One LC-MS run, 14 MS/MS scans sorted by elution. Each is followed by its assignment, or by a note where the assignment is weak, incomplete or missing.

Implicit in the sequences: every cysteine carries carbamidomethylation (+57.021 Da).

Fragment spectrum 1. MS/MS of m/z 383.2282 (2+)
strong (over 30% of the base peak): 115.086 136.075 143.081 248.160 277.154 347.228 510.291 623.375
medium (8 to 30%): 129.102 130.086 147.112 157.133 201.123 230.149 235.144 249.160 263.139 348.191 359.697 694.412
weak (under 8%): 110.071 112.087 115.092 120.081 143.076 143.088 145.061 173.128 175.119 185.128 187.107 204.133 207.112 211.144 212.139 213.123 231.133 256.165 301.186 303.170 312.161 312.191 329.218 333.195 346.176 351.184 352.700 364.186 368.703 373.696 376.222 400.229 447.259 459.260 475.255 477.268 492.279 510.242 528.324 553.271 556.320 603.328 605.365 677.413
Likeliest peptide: AAISYLK, probability 25% / AAISYIK, probability 25% / AALSYLK, probability 25% / another sequence or form, probability 25%
Peaks accounted for (best match): 115.086 (a2) | 510.291 (y4) | 623.375 (y5) | 143.081 (b2) | 136.075 (Imm-Y) | 277.154 (int(YL)) | 249.160 (int(YL-CO)) | 147.112 (y1) | 694.412 (y6) | 129.102 (y1-H2O) | 157.133 (int(AI-CO)) | 201.123 (int(IS)) | 130.086 (y1-NH3) | 185.128 (int(AI)) | 364.186 (int(ISY)) | 256.165 (b3) | 312.191 (y5^2) | 477.268 (int(ISYL)) | 492.279 (y4-H2O) | 605.365 (y5-H2O) | 173.128 (int(IS-CO)) | 346.176 (int(ISY-H2O))

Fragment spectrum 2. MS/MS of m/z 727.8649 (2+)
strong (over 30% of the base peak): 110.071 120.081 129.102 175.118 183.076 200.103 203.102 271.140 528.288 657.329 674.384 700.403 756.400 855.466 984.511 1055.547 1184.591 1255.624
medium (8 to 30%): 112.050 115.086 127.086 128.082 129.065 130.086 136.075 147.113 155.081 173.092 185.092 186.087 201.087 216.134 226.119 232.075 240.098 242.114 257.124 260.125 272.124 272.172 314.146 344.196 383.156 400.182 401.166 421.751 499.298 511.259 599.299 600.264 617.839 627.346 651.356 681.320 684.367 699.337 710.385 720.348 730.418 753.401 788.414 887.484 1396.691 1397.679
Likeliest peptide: AQAEAEVVEPQQR, probability 99%
Monoisotopic mass: 1453.7161 Da | Error: -0.6 ppm | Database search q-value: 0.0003 | Taxon: Brassica napus
Peaks accounted for: 1055.547 (y9) | 756.400 (y6) | 528.288 (y4) | 200.103 (b2) | 855.466 (y7) | 984.511 (y8) | 657.329 (y5) | 1255.624 (y11) | 1184.591 (y10) | 175.118 (y1) | 271.140 (b3) | 183.076 (b2-NH3) | 201.087 (int(AE)) | 511.259 (y4-NH3) | 383.156 (b4-NH3) | 400.182 (b4) | 257.124 (int(QQ)) | 272.124 (int(AEA)) | 173.092 (int(AE-CO)) | 600.264 (b6) | 401.166 (int(AEAE)) | 681.320 (b7-H2O) | 226.119 (int(PQ))

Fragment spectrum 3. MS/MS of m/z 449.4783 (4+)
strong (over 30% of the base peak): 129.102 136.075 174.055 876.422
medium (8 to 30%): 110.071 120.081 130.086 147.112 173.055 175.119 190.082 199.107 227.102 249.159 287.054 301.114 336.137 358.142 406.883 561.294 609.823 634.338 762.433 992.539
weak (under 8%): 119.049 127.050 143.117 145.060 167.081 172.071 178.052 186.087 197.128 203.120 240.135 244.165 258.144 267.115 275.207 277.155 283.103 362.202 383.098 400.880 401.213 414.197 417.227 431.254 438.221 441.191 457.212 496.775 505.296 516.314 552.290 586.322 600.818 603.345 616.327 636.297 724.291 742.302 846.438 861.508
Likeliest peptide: DGQLYPEMVKETEKK, probability 99%
Monoisotopic mass: 1793.8870 Da | Error: -1.6 ppm | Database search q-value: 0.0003
Peaks accounted for: 136.075 (Imm-Y) | 129.102 (y1-H2O) | 609.823 (y10^2) | 301.114 (b3) | 147.112 (y1) | 227.102 (int(PE)) | 249.159 (int(LY-CO)) | 406.883 (y10^3) | 130.086 (y1-NH3) | 173.055 (b2) | 762.433 (y6) | 992.539 (y8) | 199.107 (int(PE-CO)) | 358.142 (int(PEM)) | 634.338 (y5) | 561.294 (y9^2) | 275.207 (y2) | 861.508 (y7) | 145.060 (a2) | 414.197 (b4) | 283.103 (b3-H2O) | 552.290 (y9-H2O^2) | 496.775 (y8^2) | 616.327 (y5-H2O) | 600.818 (y10-H2O^2) | 457.212 (int(PEMV)) | 505.296 (y4) | 186.087 (int(GQ)) | 240.135 (int(KE-H2O)) | 258.144 (int(KE)) | 431.254 (y7^2) | 277.155 (int(LY))

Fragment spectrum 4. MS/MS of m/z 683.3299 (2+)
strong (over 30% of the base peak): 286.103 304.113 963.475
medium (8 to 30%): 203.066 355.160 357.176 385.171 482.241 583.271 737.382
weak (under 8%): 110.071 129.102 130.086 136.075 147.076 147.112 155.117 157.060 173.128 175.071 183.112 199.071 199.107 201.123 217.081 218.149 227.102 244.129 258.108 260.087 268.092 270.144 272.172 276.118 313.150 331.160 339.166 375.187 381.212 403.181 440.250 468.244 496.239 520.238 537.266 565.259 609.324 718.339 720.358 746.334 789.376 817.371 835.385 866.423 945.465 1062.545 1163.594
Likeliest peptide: SDTVPEQLDYAK, probability 99%
Monoisotopic mass: 1364.6460 Da | Error: -0.5 ppm | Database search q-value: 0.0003
Peaks accounted for: 963.475 (y8) | 286.103 (b3-H2O) | 304.113 (b3) | 482.241 (y8^2) | 203.066 (b2) | 583.271 (int(PEQLD)) | 385.171 (b4-H2O) | 355.160 (int(PEQ)) | 357.176 (int(QLD)) | 737.382 (y6) | 866.423 (y7) | 496.239 (y4) | 227.102 (int(PE)) | 609.324 (y5) | 746.334 (int(PEQLDY)) | 381.212 (y3) | 1062.545 (y9) | 129.102 (y1-H2O) | 468.244 (int(PEQL)) | 276.118 (a3) | 258.108 (int(EQ)) | 375.187 (a4) | 175.071 (a2) | 945.465 (y8-H2O) | 147.112 (y1) | 136.075 (Imm-Y) | 199.107 (int(PE-CO)) | 218.149 (y2) | 201.123 (y2-NH3) | 720.358 (y6-NH3) | 199.071 (int(DT-H2O)) | 403.181 (b4) | 1163.594 (y10) | 217.081 (int(DT)) | 130.086 (y1-NH3) | 520.238 (int(QLDY))

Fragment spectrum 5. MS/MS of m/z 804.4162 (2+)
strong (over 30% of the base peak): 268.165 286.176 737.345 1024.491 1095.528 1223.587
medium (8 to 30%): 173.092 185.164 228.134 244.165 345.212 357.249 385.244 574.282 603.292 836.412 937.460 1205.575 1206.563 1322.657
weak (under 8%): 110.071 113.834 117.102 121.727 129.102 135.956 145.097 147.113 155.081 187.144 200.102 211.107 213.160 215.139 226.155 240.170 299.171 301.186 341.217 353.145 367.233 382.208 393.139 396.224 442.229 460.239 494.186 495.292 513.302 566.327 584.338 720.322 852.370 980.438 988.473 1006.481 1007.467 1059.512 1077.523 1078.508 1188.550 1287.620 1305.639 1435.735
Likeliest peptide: ATIVQASTVYNDTPK, probability 99%
Monoisotopic mass: 1606.8203 Da | Error: -1.5 ppm | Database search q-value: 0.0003
Peaks accounted for: 268.165 (b3-H2O) | 1095.528 (y10) | 1223.587 (y11) | 1024.491 (y9) | 737.345 (y6) | 286.176 (b3) | 1322.657 (y12) | 1206.563 (y11-NH3) | 937.460 (y8) | 385.244 (b4) | 244.165 (y2) | 228.134 (int(VQ)) | 836.412 (y7) | 345.212 (y3) | 173.092 (b2) | 603.292 (y11-H2O^2) | 574.282 (y5) | 185.164 (int(IV-CO)) | 357.249 (a4) | 1205.575 (y11-H2O) | 1006.481 (y9-H2O) | 155.081 (b2-H2O) | 341.217 (int(IVQ)) | 1077.523 (y10-H2O) | 460.239 (y4) | 200.102 (int(QA)) | 299.171 (int(VQA)) | 584.338 (b6) | 213.160 (int(IV)) | 145.097 (a2) | 367.233 (b4-H2O) | 495.292 (b5-H2O) | 513.302 (b5) | 1078.508 (y10-NH3) | 566.327 (b6-H2O) | 215.139 (int(TI)) | 129.102 (y1-H2O) | 1435.735 (y13) | 226.155 (y2-H2O) | 1007.467 (y9-NH3) | 187.144 (int(TI-CO)) | 147.113 (y1) | 1305.639 (y12-NH3) | 442.229 (y4-H2O) | 494.186 (int(YNDT)) | 393.139 (int(YND)) | 720.322 (y6-NH3)

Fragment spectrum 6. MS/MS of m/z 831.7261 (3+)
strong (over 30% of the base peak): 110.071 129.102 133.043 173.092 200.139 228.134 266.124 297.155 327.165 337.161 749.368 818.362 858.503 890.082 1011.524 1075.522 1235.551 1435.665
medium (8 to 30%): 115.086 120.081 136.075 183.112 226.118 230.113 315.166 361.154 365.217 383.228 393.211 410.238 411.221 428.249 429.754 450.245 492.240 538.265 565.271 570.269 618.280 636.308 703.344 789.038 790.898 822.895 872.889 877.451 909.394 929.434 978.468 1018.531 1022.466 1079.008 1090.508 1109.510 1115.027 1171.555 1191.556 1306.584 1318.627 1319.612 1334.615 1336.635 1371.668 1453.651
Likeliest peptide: AGHAIDAIGAYFDTGSKPGGDSNSGK, probability 99%
Monoisotopic mass: 2492.1568 Da | Error: -0.1 ppm | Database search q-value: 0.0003
Peaks accounted for: 818.362 (y9) | 266.124 (b3) | 337.161 (b4) | 129.102 (y1-H2O) | 110.071 (Imm-H) | 136.075 (Imm-Y) | 877.451 (b10) | 872.889 (y18^2) | 636.308 (b7) | 450.245 (b5) | 1022.466 (y21^2) | 120.081 (Imm-F) | 1306.584 (y14) | 789.038 (y24^3) | 1191.556 (y13) | 1453.651 (y15) | 929.434 (y19^2) | 1090.508 (y12) | 492.240 (y5) | 565.271 (b6) | 1079.008 (y22^2)

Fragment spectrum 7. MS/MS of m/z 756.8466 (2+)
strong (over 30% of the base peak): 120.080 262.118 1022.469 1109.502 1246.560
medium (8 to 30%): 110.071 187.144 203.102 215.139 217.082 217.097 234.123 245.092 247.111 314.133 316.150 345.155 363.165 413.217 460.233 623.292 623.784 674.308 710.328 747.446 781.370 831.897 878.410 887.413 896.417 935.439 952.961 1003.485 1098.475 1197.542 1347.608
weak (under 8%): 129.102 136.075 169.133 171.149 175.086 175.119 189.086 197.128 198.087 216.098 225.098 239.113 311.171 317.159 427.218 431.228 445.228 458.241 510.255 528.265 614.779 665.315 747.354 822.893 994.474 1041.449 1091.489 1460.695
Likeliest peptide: SEVVGYMGDDELAK, probability 90%
Monoisotopic mass: 1511.6814 Da | Error: -1.8 ppm | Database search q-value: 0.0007
Peaks accounted for: 217.082 (b2) | 1098.475 (y10) | 316.150 (b3) | 1197.542 (y11) | 136.075 (Imm-Y) | 747.354 (y7) | 129.102 (y1-H2O) | 189.086 (a2) | 1041.449 (y9)

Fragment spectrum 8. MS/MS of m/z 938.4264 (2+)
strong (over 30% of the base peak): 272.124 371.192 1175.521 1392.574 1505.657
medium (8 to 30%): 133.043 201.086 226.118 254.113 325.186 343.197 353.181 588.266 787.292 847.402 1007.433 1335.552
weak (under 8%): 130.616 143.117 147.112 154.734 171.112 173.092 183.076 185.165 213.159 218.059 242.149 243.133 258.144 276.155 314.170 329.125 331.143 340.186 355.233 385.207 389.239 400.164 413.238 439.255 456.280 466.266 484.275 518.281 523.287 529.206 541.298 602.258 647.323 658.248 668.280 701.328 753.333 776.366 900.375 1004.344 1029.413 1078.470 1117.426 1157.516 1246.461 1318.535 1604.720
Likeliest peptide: EAAVLGCPACAEEELEK, probability 99%
Monoisotopic mass: 1874.8390 Da | Error: -0.4 ppm | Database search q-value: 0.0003
Peaks accounted for: 1175.521 (y10) | 1392.574 (y12) | 272.124 (b3) | 1505.657 (y13) | 371.192 (b4) | 1335.552 (y11) | 343.197 (a4) | 353.181 (b4-H2O) | 201.086 (b2) | 1007.433 (y8) | 254.113 (b3-H2O) | 847.402 (y7) | 588.266 (y10^2) | 133.043 (Imm-C(cam)) | 668.280 (y11^2) | 647.323 (y5) | 484.275 (b5) | 331.143 (int(LGC)) | 776.366 (y6) | 242.149 (int(AAV)) | 143.117 (int(AV-CO)) | 1078.470 (y9) | 456.280 (a5) | 466.266 (b5-H2O) | 518.281 (y4) | 529.206 (int(PACAE)) | 658.248 (int(PACAEE)) | 171.112 (int(AV)) | 1604.720 (y14) | 213.159 (int(VL)) | 329.125 (int(CPA)) | 701.328 (b7) | 173.092 (a2) | 147.112 (y1) | 541.298 (b6) | 276.155 (y2) | 355.233 (int(AAVL)) | 243.133 (int(EL)) | 389.239 (y3) | 523.287 (b6-H2O) | 185.165 (int(VL-CO)) | 258.144 (y2-H2O) | 218.059 (int(GC)) | 1157.516 (y10-H2O) | 400.164 (int(PACA)) | 1318.535 (y11-NH3) | 183.076 (b2-H2O) | 753.333 (y13^2)

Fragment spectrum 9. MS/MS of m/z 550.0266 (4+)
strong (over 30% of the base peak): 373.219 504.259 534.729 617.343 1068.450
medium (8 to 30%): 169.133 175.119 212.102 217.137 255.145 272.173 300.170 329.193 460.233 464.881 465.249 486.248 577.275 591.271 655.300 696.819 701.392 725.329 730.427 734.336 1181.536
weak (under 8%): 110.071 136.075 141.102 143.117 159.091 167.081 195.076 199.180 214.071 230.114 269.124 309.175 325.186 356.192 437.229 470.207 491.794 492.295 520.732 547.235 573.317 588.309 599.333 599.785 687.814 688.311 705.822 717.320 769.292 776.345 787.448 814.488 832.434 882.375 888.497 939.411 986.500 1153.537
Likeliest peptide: LWHSHDYEIQTGLLMTPR, probability 99%
Monoisotopic mass: 2196.0786 Da | Error: -0.6 ppm | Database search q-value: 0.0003
Peaks accounted for: 504.259 (y4) | 617.343 (y5) | 534.729 (b8^2) | 373.219 (y3) | 1068.450 (b8) | 591.271 (b9^2) | 1181.536 (b9) | 272.173 (y2) | 255.145 (y2-NH3) | 655.300 (b10^2) | 486.248 (y4-H2O) | 725.329 (b12-H2O^2) | 175.119 (y1) | 300.170 (b2) | 730.427 (y6) | 212.102 (int(QT-H2O)) | 696.819 (b11-H2O^2) | 734.336 (b12^2) | 787.448 (y7) | 776.345 (b6) | 888.497 (y8) | 939.411 (b7) | 470.207 (b7^2) | 159.091 (Imm-W) | 110.071 (Imm-H) | 599.333 (y5-H2O) | 356.192 (y3-NH3) | 136.075 (Imm-Y) | 705.822 (b11^2) | 230.114 (int(QT)) | 309.175 (y5^2) | 437.229 (b3) | 1153.537 (a9)
Likely co-fragmented peptide: LGPMLNDLAR, 2+, precursor 550.30. Ions: 588.309 (y5) | 701.392 (y6) | 832.434 (y7) | 986.500 (y9)

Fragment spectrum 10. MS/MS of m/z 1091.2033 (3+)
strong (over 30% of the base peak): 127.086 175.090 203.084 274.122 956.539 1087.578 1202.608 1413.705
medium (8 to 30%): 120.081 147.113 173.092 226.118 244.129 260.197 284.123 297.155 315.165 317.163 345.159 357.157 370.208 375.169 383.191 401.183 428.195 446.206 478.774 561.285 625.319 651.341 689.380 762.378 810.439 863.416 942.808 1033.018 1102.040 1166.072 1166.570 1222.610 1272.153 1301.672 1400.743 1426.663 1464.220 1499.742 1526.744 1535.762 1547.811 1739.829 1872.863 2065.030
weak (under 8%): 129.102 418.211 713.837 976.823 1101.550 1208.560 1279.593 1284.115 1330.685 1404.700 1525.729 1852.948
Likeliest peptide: AMAATPADVIEHPDAYAFVVDMPGIKGDEIK, probability 99%
Monoisotopic mass: 3270.5941 Da | Error: -1.8 ppm | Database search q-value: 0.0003 | Taxon: Brassica napus
Peaks accounted for: 1413.705 (y26^2) | 274.122 (b3) | 956.539 (y9) | 203.084 (b2) | 175.090 (a2) | 1087.578 (y10) | 1202.608 (y11) | 446.206 (b5) | 345.159 (b4) | 1301.672 (y12) | 428.195 (b5-H2O) | 1464.220 (y27^2) | 561.285 (y5) | 226.118 (int(AAT-H2O)) | 2065.030 (y19) | 244.129 (int(AAT)) | 689.380 (y6) | 284.123 (int(PAD)) | 1166.570 (y21^2 M+1) | 1400.743 (y13) | 375.169 (int(MAAT)) | 1547.811 (y14) | 478.774 (y9^2) | 317.163 (a4) | 1499.742 (y28^2) | 120.081 (Imm-F) | 260.197 (y2) | 383.191 (int(PADV)) | 1222.610 (y22^2) | 651.341 (y12^2) | 1272.153 (y23^2) | 173.092 (int(AT)) | 1526.744 (y29-NH3^2) | 625.319 (int(PADVIE)) | 147.113 (y1) | 1033.018 (y19^2) | 1166.072 (y21^2) | 1101.550 (y20^2) | 1404.700 (y26-H2O^2) | 1852.948 (y17) | 129.102 (y1-H2O) | 418.211 (a5)

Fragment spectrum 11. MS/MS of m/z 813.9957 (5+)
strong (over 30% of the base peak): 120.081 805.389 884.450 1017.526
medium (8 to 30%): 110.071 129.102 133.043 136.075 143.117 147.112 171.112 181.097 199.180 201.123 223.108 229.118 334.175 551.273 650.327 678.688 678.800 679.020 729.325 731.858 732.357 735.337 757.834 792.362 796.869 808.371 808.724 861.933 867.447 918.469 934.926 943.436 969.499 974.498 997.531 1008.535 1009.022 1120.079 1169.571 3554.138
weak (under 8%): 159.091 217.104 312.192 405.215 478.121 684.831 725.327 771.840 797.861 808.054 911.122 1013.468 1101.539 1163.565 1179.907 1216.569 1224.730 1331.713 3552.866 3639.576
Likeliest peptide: IDATEENELAHQYSVQGFPTILFFVDGEHKPYTGGR, probability 90%
Monoisotopic mass: 4064.9545 Da | Error: -3.0 ppm | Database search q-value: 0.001
Peaks accounted for: 120.081 (Imm-F) | 1017.526 (y18^2) | 805.389 (y14^2) | 136.075 (Imm-Y) | 757.834 (b13^2) | 732.357 (y13^2 M+1) | 650.327 (y6) | 861.933 (y15^2) | 229.118 (b2) | 731.858 (y13^2) | 679.020 (y18^3 M+1) | 1008.535 (y18-H2O^2) | 918.469 (y16^2) | 792.362 (b14-H2O^2) | 201.123 (a2) | 110.071 (Imm-H) | 943.436 (b17^2) | 796.869 (y14-NH3^2) | 551.273 (y10^2) | 934.926 (b17-NH3^2) | 678.688 (y18^3) | 1009.022 (y18-NH3^2) | 312.192 (int(PTI)) | 1216.569 (y11) | 1101.539 (y10) | 1163.565 (b21-H2O^2)

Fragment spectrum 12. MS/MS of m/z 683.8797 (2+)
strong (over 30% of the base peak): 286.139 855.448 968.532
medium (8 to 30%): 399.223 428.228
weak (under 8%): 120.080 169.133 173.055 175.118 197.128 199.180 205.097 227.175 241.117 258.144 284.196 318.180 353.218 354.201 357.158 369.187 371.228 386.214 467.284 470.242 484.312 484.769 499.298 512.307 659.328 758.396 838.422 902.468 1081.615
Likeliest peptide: DGLILPVCIPNR, probability 99%
Monoisotopic mass: 1365.7439 Da | Error: +0.7 ppm | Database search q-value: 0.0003
Peaks accounted for: 855.448 (y7) | 286.139 (b3) | 968.532 (y8) | 399.223 (b4) | 428.228 (y7^2) | 258.144 (a3) | 1081.615 (y9) | 659.328 (y5) | 386.214 (y3) | 371.228 (a4) | 484.769 (y8^2) | 758.396 (y6) | 357.158 (int(PVC)) | 369.187 (y3-NH3) | 484.312 (a5) | 169.133 (int(PV-CO)) | 199.180 (int(LI-CO)) | 470.242 (int(LPVC)) | 838.422 (y7-NH3) | 499.298 (y4) | 227.175 (int(LI)) | 173.055 (b2) | 175.118 (y1) | 197.128 (int(PV)) | 512.307 (b5) | 284.196 (int(GLI))

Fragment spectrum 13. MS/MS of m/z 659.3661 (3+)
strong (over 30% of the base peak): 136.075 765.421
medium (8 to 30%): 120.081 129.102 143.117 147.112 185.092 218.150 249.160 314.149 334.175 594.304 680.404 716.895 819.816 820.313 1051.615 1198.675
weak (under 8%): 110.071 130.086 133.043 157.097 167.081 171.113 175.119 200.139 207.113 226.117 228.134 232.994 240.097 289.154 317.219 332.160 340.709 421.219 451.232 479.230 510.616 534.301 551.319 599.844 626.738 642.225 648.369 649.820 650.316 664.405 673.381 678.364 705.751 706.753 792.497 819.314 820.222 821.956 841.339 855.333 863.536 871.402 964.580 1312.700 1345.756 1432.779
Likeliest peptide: GLYLPSFFSTAKLSFVAK, probability 99%
Monoisotopic mass: 1975.0819 Da | Error: -2.7 ppm | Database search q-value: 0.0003
Peaks accounted for: 136.075 (Imm-Y) | 765.421 (y14^2) | 143.117 (a2) | 334.175 (b3) | 120.081 (Imm-F) | 1051.615 (y10) | 1198.675 (y11) | 218.150 (y2) | 129.102 (y1-H2O) | 147.112 (y1) | 314.149 (int(PSF-H2O)) | 185.092 (int(PS)) | 716.895 (y13^2) | 171.113 (b2) | 673.381 (y12^2) | 167.081 (int(PS-H2O)) | 1432.779 (y13) | 157.097 (int(PS-CO)) | 130.086 (y1-NH3) | 863.536 (y8) | 821.956 (y15^2) | 792.497 (y7) | 664.405 (y6) | 599.844 (y11^2) | 964.580 (y9) | 1312.700 (b12) | 551.319 (y5) | 332.160 (int(PSF)) | 1345.756 (y12) | 479.230 (int(PSFF)) | 200.139 (y2-H2O) | 317.219 (y3)

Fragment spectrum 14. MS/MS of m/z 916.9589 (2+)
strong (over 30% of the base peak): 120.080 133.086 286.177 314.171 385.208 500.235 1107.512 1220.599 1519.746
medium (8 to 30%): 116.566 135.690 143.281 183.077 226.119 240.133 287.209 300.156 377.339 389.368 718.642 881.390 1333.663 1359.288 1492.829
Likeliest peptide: [Acetyl]-SALADLINLDLSDSSEK, probability 90%
Monoisotopic mass: 1831.9051 Da | Error: -1.0 ppm | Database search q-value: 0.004
Peaks accounted for: 314.171 (b3) | 1107.512 (y10) | 500.235 (b5) | 1220.599 (y11) | 385.208 (b4) | 1519.746 (y14) | 286.177 (a3) | 183.077 (b2-H2O) | 300.156 (int(LAD))

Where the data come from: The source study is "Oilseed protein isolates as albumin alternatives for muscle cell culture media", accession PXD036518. Conditions of this sample: organism: Brassica napus; material: rapeseed protein isolate; extract: alkaline extraction, acid precipitation, soluble at pH 7.2, ultrafiltration 3 kDa. Cleaved with trypsin. Fragment spectra were generated by HCD and measured on Orbitrap Exploris 480.